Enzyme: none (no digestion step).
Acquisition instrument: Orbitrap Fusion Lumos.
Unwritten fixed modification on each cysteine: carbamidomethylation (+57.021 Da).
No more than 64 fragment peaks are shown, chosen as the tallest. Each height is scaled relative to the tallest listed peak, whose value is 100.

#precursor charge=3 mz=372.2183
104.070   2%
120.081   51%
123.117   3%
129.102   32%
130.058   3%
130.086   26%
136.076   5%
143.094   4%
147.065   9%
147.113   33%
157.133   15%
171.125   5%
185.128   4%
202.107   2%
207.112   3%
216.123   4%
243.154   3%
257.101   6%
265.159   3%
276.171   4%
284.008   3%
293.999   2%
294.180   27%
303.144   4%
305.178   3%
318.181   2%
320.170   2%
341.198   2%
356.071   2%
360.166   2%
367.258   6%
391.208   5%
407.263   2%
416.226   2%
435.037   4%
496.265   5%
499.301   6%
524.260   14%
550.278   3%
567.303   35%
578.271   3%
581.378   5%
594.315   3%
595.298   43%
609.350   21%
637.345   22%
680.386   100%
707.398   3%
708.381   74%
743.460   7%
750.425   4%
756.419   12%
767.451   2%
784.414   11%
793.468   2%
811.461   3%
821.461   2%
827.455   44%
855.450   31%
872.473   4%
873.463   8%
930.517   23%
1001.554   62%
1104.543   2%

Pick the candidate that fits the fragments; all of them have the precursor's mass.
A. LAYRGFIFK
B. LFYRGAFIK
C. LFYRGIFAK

Candidate A. Ion types: b and y; matched: 9 for A, 6 for B and 4 for C.

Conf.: 99%
Peak annotations:
| m/z | ion |
|---|---|
| 120.08 | immonium F |
| 129.10 | y1-H2O |
| 130.09 | y1-NH3 |
| 136.08 | immonium Y |
| 147.11 | y1 |
| 157.13 | a2 |
| 185.13 | b2 |
| 276.17 | y2-H2O |
| 294.18 | y2 |
| 318.18 | int GFI |
| 391.21 | int AYR |
| 407.26 | y3 |
| 524.26 | int YRGF |
| 680.39 | a6 |
| 708.38 | b6 |
| 750.43 | y6-NH3 |
| 767.45 | y6 |
| 793.47 | a7 |
| 821.46 | b7 |
| 930.52 | y7 |
| 1001.55 | y8 |